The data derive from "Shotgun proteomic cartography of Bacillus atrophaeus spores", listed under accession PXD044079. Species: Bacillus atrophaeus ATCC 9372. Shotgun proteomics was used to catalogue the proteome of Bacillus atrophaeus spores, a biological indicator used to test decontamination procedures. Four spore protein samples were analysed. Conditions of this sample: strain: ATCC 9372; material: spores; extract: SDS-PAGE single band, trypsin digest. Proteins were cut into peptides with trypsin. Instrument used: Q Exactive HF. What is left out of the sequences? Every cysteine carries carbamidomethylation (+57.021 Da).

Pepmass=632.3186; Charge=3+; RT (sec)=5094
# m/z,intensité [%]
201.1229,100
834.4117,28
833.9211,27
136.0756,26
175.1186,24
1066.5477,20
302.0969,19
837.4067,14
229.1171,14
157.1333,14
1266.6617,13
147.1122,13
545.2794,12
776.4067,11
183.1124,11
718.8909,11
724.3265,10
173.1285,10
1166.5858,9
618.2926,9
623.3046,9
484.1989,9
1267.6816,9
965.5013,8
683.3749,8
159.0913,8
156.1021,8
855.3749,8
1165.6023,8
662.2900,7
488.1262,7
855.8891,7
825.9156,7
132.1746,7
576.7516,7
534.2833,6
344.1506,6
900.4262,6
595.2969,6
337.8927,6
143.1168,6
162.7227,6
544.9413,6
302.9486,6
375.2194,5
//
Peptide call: DLDDAVTVTKLENGNYK, probability 0.99
Elemental formula: C81H131N21O31
Calculated monoisotopic mass: 1893.9320 Da
Precursor error: +1.0 ppm
Explained intensity: 54%
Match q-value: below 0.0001
Protein match: Ribonuclease R (rnr, A0ABM5M0Y5)
Measured neutral mass: 1893.934 Da
Residues whose order the peaks leave open: D1-L2, E12-Y16
Fragment matches:
201.12  a2
833.92  y15++
136.08  imm(Y)
1066.55  y9
302.10  internal-DDA
837.41  y7
229.12  b2
1266.66  y11
147.11  y1
776.41  y14++
718.89  y13++
724.33  y6
965.50  y8
683.37  y12++
1165.60  y10
344.15  b3